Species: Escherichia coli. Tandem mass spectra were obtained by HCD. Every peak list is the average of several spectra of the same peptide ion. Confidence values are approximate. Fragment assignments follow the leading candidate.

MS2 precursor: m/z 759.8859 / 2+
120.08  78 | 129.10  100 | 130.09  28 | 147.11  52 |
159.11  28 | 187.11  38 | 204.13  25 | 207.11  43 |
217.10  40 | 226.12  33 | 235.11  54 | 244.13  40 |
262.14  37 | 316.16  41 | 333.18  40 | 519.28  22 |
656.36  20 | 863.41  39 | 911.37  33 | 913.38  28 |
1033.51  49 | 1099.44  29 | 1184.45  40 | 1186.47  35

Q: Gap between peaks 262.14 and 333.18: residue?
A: Peak-to-peak difference 71.04; matches alanine (A), residue mass 71.04.

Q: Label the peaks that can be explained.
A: 147.11 y1 +K, 262.14 y2 +D, 333.18 y3 +A, 519.28 y5 +SV, 863.41 y8 +SQE, 1033.51 y10 +GL, 244.13 b2 +KN[Deamidated], 656.36 b6, 129.10 y1-H2O, 130.09 y1-NH3, 226.12 b2-H2O

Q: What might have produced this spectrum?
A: KN[Deamidated]ELGLSQESVADK (prob. 99%)

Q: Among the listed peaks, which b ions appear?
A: b2 and b6.